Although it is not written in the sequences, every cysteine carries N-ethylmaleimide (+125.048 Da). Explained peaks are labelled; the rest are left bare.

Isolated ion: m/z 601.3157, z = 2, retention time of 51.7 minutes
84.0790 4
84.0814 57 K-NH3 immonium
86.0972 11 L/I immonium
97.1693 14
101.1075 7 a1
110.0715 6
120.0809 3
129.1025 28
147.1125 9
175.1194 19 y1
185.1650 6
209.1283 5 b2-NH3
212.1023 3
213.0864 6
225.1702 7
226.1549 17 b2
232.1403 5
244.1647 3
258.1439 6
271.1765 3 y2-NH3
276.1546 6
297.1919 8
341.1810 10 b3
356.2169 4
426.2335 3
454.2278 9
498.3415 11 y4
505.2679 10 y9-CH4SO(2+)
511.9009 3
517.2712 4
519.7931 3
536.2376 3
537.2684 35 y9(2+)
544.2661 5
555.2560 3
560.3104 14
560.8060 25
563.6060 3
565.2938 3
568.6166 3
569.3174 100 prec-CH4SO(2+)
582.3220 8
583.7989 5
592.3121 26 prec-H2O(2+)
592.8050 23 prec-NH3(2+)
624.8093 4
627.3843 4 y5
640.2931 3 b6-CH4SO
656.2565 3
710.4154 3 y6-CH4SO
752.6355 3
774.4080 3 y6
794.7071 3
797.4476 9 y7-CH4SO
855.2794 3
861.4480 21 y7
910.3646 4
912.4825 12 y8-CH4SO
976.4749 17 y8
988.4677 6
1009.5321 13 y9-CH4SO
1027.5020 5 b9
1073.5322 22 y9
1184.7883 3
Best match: KPDSM[Oxidation]EPILR [0.99]
Modifications: oxidation on M5; Intensity explained: 65%; Backbone bonds with an ion: 7 of 9; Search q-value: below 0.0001; Protein match: Insulin-degrading enzyme (Ide, P22817); Protein positions: 14-23; Species: Drosophila melanogaster; Precursor neutral mass: 1200.617 Da

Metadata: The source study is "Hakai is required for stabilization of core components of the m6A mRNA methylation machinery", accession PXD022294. Sample source (organism): Drosophila melanogaster. Sample conditions: strain: S2R+; material: cells; genotype: control knockdown (lacZ dsRNA). Digestion enzyme: trypsin. Instrument: Q Exactive Plus (fragmentation by HCD).